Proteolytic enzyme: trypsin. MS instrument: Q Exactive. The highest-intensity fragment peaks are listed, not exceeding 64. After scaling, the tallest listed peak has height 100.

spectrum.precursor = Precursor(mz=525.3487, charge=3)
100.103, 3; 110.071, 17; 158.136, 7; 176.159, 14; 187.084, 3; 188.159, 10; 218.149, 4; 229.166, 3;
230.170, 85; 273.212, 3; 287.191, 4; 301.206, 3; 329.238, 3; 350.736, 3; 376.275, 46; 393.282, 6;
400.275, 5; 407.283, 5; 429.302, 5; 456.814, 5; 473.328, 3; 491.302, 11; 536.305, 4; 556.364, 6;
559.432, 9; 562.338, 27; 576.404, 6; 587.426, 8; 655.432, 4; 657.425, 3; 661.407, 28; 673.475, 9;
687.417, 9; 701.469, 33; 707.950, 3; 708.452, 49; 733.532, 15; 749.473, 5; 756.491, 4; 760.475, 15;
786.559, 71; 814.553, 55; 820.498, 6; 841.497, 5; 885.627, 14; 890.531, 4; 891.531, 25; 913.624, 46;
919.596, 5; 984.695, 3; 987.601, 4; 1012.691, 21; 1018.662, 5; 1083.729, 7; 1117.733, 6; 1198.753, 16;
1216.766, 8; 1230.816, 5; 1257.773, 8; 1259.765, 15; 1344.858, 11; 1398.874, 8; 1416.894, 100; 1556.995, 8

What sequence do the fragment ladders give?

The neutral mass of the precursor (m/z 525.3487, 3+) is 1573.024 Da.

y ions: C-terminus first, starting mass water plus a proton (19.018):
y1 376.275: +357.257 = K(+229.16)
y2 491.302: +115.027 = D
y3 562.338: +71.036 = A
y4 661.407: +99.069 = V
y5 760.475: +99.068 = V
y7 987.601: +227.126 = maybe A + R, or L/I + N, or Q + V; order not shown
Remainder from the last y ion to MH+: 586.43 = K(+229.16) with the terminal +229.16

Series: b; read from: N-terminus; start: a proton (1.007):
b1 587.426: +586.419 = K(+229.16) with the terminal +229.16
b2 701.469: +114.043 = N
b3 814.553: +113.084 = L/I
b4 913.624: +99.071 = V
b5 1012.691: +99.067 = V
b6 1083.729: +71.038 = A
b7 1198.753: +115.024 = D
Subtract the last b ion from the whole peptide (MH+, less water): 357.27 = K(+229.16)

matched_peptide = [TMT6plex]-K[TMT6plex]NIVVADK[TMT6plex]; calculated_mass = 1573.017 Da. The mass differences alone cannot distinguish L from I.

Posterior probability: 0.99
Marked peaks:
  230.170 cleaved tag
  376.275 y1
  491.302 y2
  559.432 a1
  562.338 y3
  587.426 b1
  661.407 y4
  673.475 a2
  701.469 b2
  760.475 y5
  786.559 a3
  814.553 b3
  885.627 a4
  913.624 b4
  984.695 a5
  987.601 y7
  1012.691 b5
  1083.729 b6
  1198.753 b7